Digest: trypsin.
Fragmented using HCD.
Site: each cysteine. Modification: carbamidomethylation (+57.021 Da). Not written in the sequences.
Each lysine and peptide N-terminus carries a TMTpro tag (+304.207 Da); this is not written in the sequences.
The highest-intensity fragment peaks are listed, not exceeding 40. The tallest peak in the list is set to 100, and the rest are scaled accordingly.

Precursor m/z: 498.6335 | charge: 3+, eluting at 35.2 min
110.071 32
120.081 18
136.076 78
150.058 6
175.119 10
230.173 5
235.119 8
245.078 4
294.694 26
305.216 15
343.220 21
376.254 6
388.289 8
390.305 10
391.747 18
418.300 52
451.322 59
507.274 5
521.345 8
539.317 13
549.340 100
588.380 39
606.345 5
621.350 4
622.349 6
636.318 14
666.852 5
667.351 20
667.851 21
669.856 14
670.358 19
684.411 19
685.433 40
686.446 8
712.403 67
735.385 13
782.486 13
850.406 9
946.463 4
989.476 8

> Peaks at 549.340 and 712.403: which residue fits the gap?
Measured gap 163.063 versus residue mass 163.063: a match to tyrosine (Y).

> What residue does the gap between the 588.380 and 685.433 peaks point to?
A difference of 97.053 is observed; it matches proline (P), residue mass 97.053.

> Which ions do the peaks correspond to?
110.071: Imm-H
136.076: Imm-Y
235.119: int(PH)
294.694: y2++
305.216: tag ion
343.220: y3++
390.305: a1
391.747: y4++
418.300: b1
451.322: y1
521.345: a2
549.340: b2
588.380: y2
684.411: a3
685.433: y3
712.403: b3
782.486: y4

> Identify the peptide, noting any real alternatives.
1. LMYPPHK, probability 99%

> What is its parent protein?
Ski oncogene (SKI, P12755), residues 252 to 258.

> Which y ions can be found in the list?
y1, y2, y3 and y4.

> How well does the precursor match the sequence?
Error in ppm: +4.4 (calculated m/z 498.6313).